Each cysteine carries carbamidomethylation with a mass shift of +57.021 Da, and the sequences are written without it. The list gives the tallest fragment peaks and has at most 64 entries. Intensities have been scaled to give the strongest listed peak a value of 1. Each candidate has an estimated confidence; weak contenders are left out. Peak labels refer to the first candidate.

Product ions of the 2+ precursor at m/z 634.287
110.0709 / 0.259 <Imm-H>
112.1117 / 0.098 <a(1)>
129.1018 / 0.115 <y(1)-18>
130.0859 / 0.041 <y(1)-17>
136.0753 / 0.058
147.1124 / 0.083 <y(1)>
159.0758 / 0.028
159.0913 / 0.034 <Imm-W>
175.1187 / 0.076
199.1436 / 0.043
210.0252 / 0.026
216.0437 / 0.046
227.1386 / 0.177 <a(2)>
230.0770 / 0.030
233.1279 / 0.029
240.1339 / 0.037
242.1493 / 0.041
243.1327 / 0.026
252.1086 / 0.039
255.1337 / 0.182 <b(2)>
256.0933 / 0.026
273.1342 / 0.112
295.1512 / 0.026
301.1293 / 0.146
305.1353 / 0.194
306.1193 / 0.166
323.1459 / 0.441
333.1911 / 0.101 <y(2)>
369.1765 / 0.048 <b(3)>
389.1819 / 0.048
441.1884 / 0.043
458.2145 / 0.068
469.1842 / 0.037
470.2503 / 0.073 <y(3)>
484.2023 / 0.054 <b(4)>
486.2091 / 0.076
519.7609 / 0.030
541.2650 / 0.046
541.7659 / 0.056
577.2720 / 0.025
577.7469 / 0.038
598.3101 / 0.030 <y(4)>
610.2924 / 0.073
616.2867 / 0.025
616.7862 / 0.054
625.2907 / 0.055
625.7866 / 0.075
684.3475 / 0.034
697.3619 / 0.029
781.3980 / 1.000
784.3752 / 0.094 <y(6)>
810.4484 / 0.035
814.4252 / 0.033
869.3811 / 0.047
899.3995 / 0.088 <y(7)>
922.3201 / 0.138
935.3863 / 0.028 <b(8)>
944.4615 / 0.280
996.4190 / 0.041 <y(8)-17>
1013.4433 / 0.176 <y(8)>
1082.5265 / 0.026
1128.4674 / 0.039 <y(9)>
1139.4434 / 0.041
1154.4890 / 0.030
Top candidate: (+26)-IDNDGEQHWK, medium
Precursor neutral mass: 1266.559 Da

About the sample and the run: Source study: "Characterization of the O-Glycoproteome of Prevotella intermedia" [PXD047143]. The sample was taken from Prevotella intermedia ATCC 25611 = DSM 20706. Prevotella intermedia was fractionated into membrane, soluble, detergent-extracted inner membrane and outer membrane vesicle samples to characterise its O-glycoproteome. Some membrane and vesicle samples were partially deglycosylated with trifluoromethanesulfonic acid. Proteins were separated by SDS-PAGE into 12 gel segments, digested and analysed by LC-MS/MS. Conditions of this sample: strain: ATCC 25611. Digested with trypsin. Measurements were performed with Orbitrap Fusion Lumos as the instrument.